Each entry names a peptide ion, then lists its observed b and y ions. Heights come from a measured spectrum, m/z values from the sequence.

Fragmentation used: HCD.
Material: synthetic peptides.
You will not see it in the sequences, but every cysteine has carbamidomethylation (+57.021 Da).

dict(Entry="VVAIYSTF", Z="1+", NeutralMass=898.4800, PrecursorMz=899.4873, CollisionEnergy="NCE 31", x=np.array([166.0863,199.1441,267.1339,270.1812,354.1660,383.2653,517.2293,546.3286]), I=np.array([4,29,14,100,4,26,3,3]), label=["y1+","b2+","y2+","b3+","y3+","b4+","y4+","b5+"])

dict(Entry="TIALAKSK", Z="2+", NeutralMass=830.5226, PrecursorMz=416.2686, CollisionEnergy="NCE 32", x=np.array([147.1128,215.1390,234.1448,273.6841,286.1761,309.2027,362.2398,365.7447,433.2769,546.3610,617.3981,730.4822]), I=np.array([13,35,15,2,9,2,15,2,23,17,100,2]), label=["y1+","b2+","y2+","y5++","b3+","y6++","y3+","y7++","y4+","y5+","y6+","y7+"])

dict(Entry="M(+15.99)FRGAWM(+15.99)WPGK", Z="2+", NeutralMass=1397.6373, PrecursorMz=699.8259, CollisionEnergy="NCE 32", x=np.array([147.1128,204.1343,295.1111,301.1870,383.1787,410.6942,451.2122,456.6964,487.2664,508.2337,579.2708,634.3018,765.3501,820.3810,912.3855,948.4396,1098.4648,1252.5391]), I=np.array([19,17,1,100,2,1,1,8,11,1,2,1,10,5,19,2,20,2]), label=["y1+","y2+","b2+","y3+","b6++","y6++","b3+","b7++","y4+","b4+","b5+","y5+","b6+","y6+","b7+","y8+","b8+","b10+"])

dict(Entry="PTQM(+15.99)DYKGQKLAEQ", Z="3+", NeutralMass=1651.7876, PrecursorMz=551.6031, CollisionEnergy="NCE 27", x=np.array([147.0764,199.1077,276.1190,327.1663,440.6971,451.2587,460.2402,469.2078,474.2017,532.7904,588.3351,589.2286,597.2846,653.8267,663.8215,689.3452,727.8508,752.2920,753.8665,773.4152,778.3747,880.3869,901.5101]), I=np.array([57,24,10,6,4,16,4,4,6,100,6,92,12,20,12,20,37,18,45,29,61,4,4]), label=["y1+","b2+","y2+","b3+","b7++","y8++","y4+","b8++","b4+","y9++","y5+","b5+","b10++","b11++","y11++","b12++","y12++","b6+","b13++","y7+","y13++","b7+","y8+"])

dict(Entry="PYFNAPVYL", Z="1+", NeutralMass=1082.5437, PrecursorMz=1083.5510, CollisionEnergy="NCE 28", x=np.array([261.1234,295.1652,394.2336,408.1918,491.2864,522.2347,562.3235,593.2719,676.3665,690.3246,789.3930,823.4349,952.4564]), I=np.array([23,20,1,21,57,38,15,100,3,15,19,2,15]), label=["b2+","y2+","y3+","b3+","y4+","b4+","y5+","b5+","y6+","b6+","b7+","y7+","b8+"])

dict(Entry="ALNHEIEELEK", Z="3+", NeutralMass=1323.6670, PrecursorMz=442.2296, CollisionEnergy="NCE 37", x=np.array([147.1128,185.1284,276.1554,283.1401,299.1714,389.2395,436.2303,513.7587,518.2820,565.2729,570.7802,647.3246,678.3569,760.4087,807.3995,889.4513,936.4421,1026.5103]), I=np.array([100,22,62,2,2,46,16,31,34,43,9,33,9,27,5,31,2,4]), label=["y1+","b2+","y2+","b5++","b3+","y3+","b4+","y8++","y4+","b5+","y9++","y5+","b6+","y6+","b7+","y7+","b8+","y8+"])

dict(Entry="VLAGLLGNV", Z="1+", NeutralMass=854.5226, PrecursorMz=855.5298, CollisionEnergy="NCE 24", x=np.array([213.1598,232.1292,284.1969,289.1506,341.2183,402.2347,454.3024,515.3188,567.3865,572.3402,624.4079,643.3774,738.4509,756.4614]), I=np.array([2,3,4,4,19,28,90,9,100,24,35,38,35,6]), label=["b2+","y2+","b3+","y3+","b4+","y4+","b5+","y5+","b6+","y6+","b7+","y7+","b8+","y8+"])

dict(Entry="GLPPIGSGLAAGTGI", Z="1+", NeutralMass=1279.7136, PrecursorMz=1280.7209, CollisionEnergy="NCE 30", x=np.array([268.1656,365.2183,418.2296,489.2667,535.3239,622.3559,679.3774,792.4614,803.4258,863.4985,916.5098,934.5356,991.5571,1013.5626,1092.6047,1110.6154,1149.6262]), I=np.array([2,9,2,2,1,17,4,9,5,10,2,9,3,6,18,100,1]), label=["b3+","b4+","y5+","y6+","b6+","b7+","b8+","b9+","y10+","b10+","y11+","b11+","b12+","y12+","b13+","y13+","b14+"])

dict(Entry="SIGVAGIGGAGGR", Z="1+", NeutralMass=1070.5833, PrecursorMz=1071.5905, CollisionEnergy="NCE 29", x=np.array([175.1190,201.1234,232.1404,258.1448,289.1619,357.2133,360.1990,417.2205,428.2504,474.2419,485.2718,587.3260,598.3559,644.3475,712.3988,715.3846,783.4359,814.4530,871.4744,897.4789]), I=np.array([100,9,10,15,22,10,21,29,19,40,35,23,33,55,17,25,32,19,21,15]), label=["y1+","b2+","y2+","b3+","y3+","b4+","y4+","y5+","b5+","y6+","b6+","y7+","b7+","y8+","b9+","y9+","b10+","y10+","y11+","b12+"])

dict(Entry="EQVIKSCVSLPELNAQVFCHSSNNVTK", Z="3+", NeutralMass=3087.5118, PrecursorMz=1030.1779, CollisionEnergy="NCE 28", x=np.array([147.1128,248.1605,258.1085,357.1768,443.7225,470.2609,575.3148,597.2720,662.3468,685.3879,685.8528,710.8355,746.3541,749.3788,803.3755,834.9349,859.9176,886.4377,944.4870,972.9653,1029.5073,1031.5190,1046.4684,1073.0233,1122.5575,1144.6030,1193.5367,1214.0934,1246.0889,1292.6052,1310.1364,1366.6783,1420.6638,1491.7009,1605.7438]), I=np.array([6,14,22,33,3,11,3,6,6,6,3,3,6,11,6,6,6,11,8,28,3,100,14,8,3,14,22,6,11,11,8,3,6,6,3]), label=["y1+","y2+","b2+","b3+","y8++","b4+","y5+","y10++","y6+","b6+","b12++","y12++","y13++","y7+","y14++","b15++","y15++","y8+","b8+","y17++","y18++","b9+","y9+","y19++","y20++","b10+","y10+","b21++","y22++","y11+","y23++","y24++","y12+","y13+","y14+"])

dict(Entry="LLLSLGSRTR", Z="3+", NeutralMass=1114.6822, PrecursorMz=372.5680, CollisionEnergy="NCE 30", x=np.array([175.1190,227.1754,276.1666,288.6642,345.2063,388.7223,445.2643,501.8064,576.3212,689.4053,776.4373]), I=np.array([4,9,2,2,5,28,100,33,5,2,4]), label=["y1+","b2+","y2+","y5++","y6++","y7++","y8++","y9++","y5+","y6+","y7+"])

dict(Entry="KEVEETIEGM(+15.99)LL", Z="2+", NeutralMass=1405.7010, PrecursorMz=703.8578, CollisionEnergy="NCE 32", x=np.array([132.1019,245.1860,258.1448,357.2133,392.2214,415.2187,449.2428,479.7400,486.2558,508.2508,578.2854,581.7684,615.2985,638.3105,716.3461,792.4172,829.4302,958.4728,1015.4942,1162.5297,1275.6136]), I=np.array([11,56,5,14,9,4,4,14,12,28,5,8,23,1,31,2,46,32,100,78,11]), label=["y1+","y2+","b2+","b3+","y3+","b7++","y4+","b8++","b4+","b9++","y5+","b10++","b5+","b11++","b6+","y7+","b7+","b8+","b9+","b10+","b11+"])